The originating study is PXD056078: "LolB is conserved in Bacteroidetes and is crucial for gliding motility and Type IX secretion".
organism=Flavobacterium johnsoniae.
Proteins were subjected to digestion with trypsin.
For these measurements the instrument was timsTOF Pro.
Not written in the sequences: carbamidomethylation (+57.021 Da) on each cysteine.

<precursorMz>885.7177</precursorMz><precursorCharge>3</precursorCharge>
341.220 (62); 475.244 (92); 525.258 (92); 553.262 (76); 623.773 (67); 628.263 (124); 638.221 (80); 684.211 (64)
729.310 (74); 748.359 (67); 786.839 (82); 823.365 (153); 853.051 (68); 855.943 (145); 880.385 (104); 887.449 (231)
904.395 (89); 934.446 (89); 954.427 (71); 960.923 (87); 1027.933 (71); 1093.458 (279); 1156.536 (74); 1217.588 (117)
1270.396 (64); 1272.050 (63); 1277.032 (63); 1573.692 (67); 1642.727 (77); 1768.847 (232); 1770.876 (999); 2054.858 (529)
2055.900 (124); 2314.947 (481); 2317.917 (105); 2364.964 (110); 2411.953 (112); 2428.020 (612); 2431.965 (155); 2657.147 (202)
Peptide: ILNEMM[Oxidation]TYADTM[Oxidation]YINTNEHYR
Confidence in the match: 85%
Other possibilities: none
Modified residues: oxidation on M6 and oxidation on M12
Theoretical neutral mass: 2654.1451 Da
Mass error: -5.2 ppm
Assignments:
  341.220 b3
  475.244 y3
  786.839 y12^2
  954.427 y15^2
  1027.933 y16^2
  1093.458 y17^2
  2054.858 y16
  2314.947 y18
  2411.953 y19-NH3